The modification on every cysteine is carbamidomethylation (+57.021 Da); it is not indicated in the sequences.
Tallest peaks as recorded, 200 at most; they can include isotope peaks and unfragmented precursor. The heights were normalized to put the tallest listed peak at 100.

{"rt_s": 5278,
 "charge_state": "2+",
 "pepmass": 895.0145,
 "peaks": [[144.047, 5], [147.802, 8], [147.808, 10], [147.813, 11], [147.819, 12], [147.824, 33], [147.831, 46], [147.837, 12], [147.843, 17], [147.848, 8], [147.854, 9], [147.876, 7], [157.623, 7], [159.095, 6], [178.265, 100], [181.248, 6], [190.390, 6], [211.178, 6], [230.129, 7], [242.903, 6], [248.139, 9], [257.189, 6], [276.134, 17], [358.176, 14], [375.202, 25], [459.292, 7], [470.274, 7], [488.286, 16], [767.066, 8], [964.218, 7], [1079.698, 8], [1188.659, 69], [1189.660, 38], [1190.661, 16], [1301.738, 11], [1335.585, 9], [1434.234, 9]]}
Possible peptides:
1. QFVLIPIGSLSWTTVK (0.90)
PTMs: none
Monoisotopic mass: 1788.0186 Da
Error: -2.3 ppm
Intensity explained: 37%
Backbone bonds with an ion: 4 of 15
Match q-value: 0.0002
Fragment matches:
1188.659 y11
1189.660 y11 iso1
375.202 b3
276.134 b2
488.286 b4
1190.661 y11 iso2
358.176 b3-NH3
1301.738 y12
248.139 a2
470.274 b4-H2O

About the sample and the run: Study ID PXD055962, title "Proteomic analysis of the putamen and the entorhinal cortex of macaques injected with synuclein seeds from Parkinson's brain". Experimental condition: organism: Papio (baboon). Proteolytic enzyme: trypsin. Measured on Orbitrap Fusion Lumos (HCD).